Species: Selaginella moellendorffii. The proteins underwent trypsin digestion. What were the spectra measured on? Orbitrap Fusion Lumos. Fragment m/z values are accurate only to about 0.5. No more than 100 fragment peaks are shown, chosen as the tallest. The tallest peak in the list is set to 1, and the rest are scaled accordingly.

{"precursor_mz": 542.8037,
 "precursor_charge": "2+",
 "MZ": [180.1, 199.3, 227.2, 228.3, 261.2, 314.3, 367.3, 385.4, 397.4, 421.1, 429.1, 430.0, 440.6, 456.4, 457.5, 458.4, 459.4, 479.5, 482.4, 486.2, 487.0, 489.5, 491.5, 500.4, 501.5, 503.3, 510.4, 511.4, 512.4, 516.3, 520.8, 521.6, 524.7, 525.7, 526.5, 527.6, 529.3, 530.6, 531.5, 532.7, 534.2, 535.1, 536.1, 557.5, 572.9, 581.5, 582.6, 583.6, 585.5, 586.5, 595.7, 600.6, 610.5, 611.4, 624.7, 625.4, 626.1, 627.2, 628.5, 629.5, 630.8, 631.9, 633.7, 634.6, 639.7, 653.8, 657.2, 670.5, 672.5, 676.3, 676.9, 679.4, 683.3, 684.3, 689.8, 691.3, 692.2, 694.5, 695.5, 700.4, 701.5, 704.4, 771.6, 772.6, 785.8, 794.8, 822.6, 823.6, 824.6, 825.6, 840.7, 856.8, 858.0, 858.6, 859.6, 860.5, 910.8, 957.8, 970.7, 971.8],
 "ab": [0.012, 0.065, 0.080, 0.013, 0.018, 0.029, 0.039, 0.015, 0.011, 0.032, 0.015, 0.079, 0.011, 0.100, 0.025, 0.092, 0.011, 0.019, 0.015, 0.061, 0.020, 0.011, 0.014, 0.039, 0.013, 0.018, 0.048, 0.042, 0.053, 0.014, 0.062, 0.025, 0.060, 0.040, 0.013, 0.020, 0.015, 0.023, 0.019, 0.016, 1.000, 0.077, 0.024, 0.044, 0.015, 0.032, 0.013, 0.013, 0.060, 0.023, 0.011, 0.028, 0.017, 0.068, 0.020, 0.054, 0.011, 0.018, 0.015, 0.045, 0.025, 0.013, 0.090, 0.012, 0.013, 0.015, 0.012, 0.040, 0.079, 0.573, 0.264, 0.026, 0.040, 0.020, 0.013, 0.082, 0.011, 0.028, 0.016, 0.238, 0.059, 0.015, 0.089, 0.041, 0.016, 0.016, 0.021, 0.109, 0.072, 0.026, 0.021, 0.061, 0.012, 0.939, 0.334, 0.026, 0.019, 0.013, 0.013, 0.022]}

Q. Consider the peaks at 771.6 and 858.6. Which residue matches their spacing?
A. The separation is 87.0, consistent with serine (S) at residue mass 87.0.

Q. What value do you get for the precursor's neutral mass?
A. 1083.593 Da, where the mass equals 2 times (m/z − 1.00728).

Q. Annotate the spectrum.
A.
456.4 → y4
585.5 → y5
700.4 → y6
771.6 → y7
858.6 → y8
971.8 → y9
227.2 → b2
314.3 → b3
500.4 → b5
629.5 → b6
367.3 → b4-H2O
611.4 → b6-H2O
199.3 → a2
534.2 → prec-H2O++
457.5 → y4 isotope
501.5 → b5 isotope
586.5 → y5 isotope
701.5 → y6 isotope
772.6 → y7 isotope
859.6 → y8 isotope

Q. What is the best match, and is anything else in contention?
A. LLSADEPALR, probability 99%